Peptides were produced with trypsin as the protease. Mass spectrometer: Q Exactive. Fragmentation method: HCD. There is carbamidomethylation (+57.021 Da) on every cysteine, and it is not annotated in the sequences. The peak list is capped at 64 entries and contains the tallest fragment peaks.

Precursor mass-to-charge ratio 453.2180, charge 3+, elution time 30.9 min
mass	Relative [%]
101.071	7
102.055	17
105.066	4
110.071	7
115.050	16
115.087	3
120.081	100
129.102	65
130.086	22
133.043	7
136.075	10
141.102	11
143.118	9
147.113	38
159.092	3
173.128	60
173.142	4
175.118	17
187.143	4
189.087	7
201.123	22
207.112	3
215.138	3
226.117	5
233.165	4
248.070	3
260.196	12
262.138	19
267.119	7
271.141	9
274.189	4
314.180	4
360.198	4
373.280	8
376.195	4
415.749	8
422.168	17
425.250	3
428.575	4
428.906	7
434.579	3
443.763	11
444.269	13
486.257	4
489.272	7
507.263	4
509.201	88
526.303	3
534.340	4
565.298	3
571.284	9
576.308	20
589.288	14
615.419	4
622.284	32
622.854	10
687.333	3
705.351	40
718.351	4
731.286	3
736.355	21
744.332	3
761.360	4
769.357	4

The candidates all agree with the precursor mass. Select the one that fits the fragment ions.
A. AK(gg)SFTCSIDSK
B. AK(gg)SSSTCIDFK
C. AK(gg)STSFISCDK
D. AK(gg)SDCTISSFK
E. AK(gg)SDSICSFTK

(C)
A count of matched b and y ions gives 2 for A, 2 for B, 9 for C, 2 for D and 2 for E.

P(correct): 0.99
Marked peaks: [(120.081, "F immonium"), (129.102, "y1-H2O"), (130.086, "y1-NH3"), (133.043, "C(cam) immonium"), (147.113, "y1"), (173.128, "int IS-CO"), (189.087, "int ST"), (201.123, "int IS"), (248.070, "int SC"), (262.138, "y2"), (314.180, "b2"), (422.168, "y3"), (509.201, "y4"), (571.284, "b5-H2O"), (589.288, "b5"), (622.284, "y5"), (718.351, "b6-H2O"), (736.355, "b6"), (769.357, "y6")]